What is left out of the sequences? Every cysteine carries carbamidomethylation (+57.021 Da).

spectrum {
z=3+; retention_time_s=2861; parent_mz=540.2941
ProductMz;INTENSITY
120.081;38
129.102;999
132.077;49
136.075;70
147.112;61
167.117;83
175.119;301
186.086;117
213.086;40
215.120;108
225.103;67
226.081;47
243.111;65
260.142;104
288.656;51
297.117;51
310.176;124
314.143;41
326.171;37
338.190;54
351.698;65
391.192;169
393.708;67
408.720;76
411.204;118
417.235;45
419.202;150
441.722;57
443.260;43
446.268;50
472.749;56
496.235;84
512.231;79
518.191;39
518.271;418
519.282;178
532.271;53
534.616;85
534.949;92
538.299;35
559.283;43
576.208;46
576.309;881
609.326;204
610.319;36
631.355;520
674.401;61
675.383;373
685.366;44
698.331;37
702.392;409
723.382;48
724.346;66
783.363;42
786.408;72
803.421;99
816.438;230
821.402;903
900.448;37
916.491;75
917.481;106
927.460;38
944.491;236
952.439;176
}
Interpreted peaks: y1 175.119, y3 391.192, y4 519.282, y5 576.309, y5^2 288.656, y6 675.383, y6^2 338.190, y8 917.481, b3 419.202, b4 518.271, b5 631.355, b6 702.392, b6^2 351.698, b7 816.438, b7^2 408.720, b8 944.491, b8^2 472.749, y5-17 559.283, y7-17 786.408, y7-17^2 393.708, y8-17 900.448, b6-17 685.366, b8-17 927.460, a6 674.401, a8 916.491, precursor-17^3 534.616, int AN 186.086, int ANQ 314.143, imm F 120.081, precursor-17^3 isotope 534.949
Candidates:
1. RFDVIANQVGKTDR (near certain)
Molecular formula: C69H115N23O22; Monoisotopic mass: 1617.8587 Da; Precursor mass error: +1.1 ppm; Cleavages seen: 10 of 13; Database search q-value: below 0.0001; Protein: Cystine ABC transporter (Substrate-binding lipoprotein) (BATR1942_20480, A0ABM5M4V6); Taxon: Bacillus atrophaeus

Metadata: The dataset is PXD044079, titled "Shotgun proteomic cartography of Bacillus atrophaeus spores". Biological source: Bacillus atrophaeus ATCC 9372. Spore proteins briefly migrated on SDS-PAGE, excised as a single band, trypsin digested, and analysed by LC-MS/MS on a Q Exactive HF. Sample conditions: strain: ATCC 9372; material: spores; extract: SDS-PAGE single band, trypsin digest. Proteolytic enzyme: trypsin. Tandem mass spectra were obtained on Q Exactive HF.